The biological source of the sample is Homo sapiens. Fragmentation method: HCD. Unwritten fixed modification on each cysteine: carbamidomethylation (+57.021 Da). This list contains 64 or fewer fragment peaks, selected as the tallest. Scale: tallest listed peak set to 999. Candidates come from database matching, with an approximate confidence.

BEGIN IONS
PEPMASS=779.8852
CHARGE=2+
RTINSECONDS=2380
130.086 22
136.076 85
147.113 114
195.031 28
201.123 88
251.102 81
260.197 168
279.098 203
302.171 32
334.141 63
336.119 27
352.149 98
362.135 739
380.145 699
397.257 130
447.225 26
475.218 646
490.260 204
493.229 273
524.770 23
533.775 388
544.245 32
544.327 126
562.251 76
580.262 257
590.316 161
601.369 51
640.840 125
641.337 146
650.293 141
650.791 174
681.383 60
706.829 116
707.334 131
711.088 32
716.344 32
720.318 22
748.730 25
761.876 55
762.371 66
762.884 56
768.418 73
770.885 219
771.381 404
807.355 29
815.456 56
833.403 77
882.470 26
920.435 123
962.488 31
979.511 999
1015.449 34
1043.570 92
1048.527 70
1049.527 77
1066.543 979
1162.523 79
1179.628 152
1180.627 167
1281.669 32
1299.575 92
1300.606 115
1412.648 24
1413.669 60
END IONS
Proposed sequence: N[Deamidated]YTISSNSFFHIK, 99%
Molecular formula: C72H103N17O22; Precursor error: +6.1 ppm; Share of listed intensity explained: 87%; Organism: Homo sapiens; Stretches of unproven order: N1-Y2, S6-F9
Peaks accounted for: y(1)-NH3 130.086, imm Y 136.076, y(1) 147.113, int IS 201.123, a(2) 251.102, y(2) 260.197, b(2) 279.098, int TIS 302.171, a(3) 352.149, b(3)-H2O 362.135, b(3) 380.145, y(3) 397.257, b(4)-H2O 475.218, y(8)++ 490.260, b(4) 493.229, y(9)-H2O++ 524.770, y(9)++ 533.775, y(4) 544.327, b(5)-H2O 562.251, b(5) 580.262, y(10)++ 590.316, y(11)++ 640.840, y(11)++ M+1 641.337, b(11)++ 650.293, b(11)++ M+1 650.791, b(12)++ 706.829, b(12)++ M+1 707.334, prec-H2O++ 770.885, prec-NH3++ 771.381, y(8)-NH3 962.488, y(8) 979.511, b(9) 1015.449, y(9)-H2O 1048.527, y(9)-NH3 1049.527, y(9) 1066.543, b(10) 1162.523, y(10) 1179.628, y(10) M+1 1180.627, b(11) 1299.575, b(12) 1412.648